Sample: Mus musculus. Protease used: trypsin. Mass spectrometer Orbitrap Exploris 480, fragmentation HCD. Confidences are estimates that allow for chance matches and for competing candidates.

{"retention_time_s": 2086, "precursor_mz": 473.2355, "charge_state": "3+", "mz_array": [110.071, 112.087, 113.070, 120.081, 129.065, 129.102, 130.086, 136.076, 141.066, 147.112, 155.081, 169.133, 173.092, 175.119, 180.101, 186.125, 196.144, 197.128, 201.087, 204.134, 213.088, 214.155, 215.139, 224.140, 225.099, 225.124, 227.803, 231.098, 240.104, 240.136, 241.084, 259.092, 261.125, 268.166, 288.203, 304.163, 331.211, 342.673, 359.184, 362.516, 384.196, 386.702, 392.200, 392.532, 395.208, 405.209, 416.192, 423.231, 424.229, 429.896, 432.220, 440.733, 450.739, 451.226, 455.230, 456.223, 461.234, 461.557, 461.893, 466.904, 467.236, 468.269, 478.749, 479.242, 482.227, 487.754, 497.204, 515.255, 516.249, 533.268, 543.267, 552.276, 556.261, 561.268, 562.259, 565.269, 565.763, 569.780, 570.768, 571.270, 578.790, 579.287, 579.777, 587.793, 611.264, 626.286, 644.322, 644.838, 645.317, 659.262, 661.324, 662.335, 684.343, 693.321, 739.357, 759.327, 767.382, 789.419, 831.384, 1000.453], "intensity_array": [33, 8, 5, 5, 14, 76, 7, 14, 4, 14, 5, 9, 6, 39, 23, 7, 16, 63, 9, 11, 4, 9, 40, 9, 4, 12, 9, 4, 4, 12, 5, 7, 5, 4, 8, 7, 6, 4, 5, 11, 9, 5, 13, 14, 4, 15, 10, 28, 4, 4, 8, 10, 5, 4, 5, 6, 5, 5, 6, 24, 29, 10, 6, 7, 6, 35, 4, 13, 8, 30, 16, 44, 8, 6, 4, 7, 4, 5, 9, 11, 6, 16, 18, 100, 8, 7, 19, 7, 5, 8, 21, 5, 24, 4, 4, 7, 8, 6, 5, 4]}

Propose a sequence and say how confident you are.
QIEEEKQQTER [very high, 99%]

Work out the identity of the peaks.
175.119: y(1)
533.268: y(4)
467.236: prec-H2O^3
661.324: y(5)
579.777: y(9)-H2O^2
405.209: y(3)
515.255: y(4)-H2O
225.124: b(2)-NH3
214.155: a(2)
224.140: b(2)-H2O
611.264: b(5)-H2O
516.249: y(4)-NH3
112.087: imm(R-NH3)
304.163: y(2)
482.227: b(4)-H2O
789.419: y(6)
645.317: y(10)^2
386.702: y(6)-NH3^2
395.208: y(6)^2
739.357: b(6)-H2O
451.226: y(7)-NH3^2

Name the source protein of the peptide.
Arginine/serine-rich protein PNISR (Pnisr, A2AJT4), residues 440 to 450.